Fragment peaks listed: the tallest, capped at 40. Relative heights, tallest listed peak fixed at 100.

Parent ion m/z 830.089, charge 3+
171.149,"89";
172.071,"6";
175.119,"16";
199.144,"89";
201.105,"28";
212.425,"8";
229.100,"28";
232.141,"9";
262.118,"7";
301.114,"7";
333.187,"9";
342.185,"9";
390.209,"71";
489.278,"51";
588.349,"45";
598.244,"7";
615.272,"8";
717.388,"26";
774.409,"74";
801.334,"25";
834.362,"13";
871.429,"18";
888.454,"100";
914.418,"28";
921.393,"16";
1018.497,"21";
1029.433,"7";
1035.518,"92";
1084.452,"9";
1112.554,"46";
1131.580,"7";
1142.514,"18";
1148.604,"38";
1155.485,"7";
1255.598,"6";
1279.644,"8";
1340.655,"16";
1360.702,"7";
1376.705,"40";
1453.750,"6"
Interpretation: VVIGEGEKDNAPMLFNGEVVGTGR (prob. 99%)
Molecular formula: C107H174N30O36S | Calculated monoisotopic mass: 2487.2428 Da | Bond coverage: 14 of 23 | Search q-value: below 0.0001 | Measured neutral mass: 2487.245 Da
Fragment matches:
175.12 → y1
232.14 → y2
333.19 → y3
390.21 → y4
489.28 → y5
588.35 → y6
717.39 → y7
774.41 → y8
888.45 → y9
1035.52 → y10
1148.60 → y11
1279.64 → y12
1376.71 → y13
199.14 → b2
1112.55 → b11
1340.66 → b13
871.43 → y9-NH3
1018.50 → y10-NH3
1131.58 → y11-NH3
171.15 → a2
172.07 → int NG
201.11 → int PM-CO
229.10 → int PM
262.12 → int FN
301.11 → int DNA
342.19 → int PML
Probably co-isolated: TSKDLPPQIGVVVAYSGDDAETAR (3+), giving y8 834.36, y9 921.39, y10 1084.45, y11 1155.49

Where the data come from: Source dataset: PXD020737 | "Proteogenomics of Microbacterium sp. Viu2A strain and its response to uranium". The origin of the sample is Microbacterium sp. Proteolysis was carried out with trypsin. The experiment used Q Exactive HF as its mass spectrometer.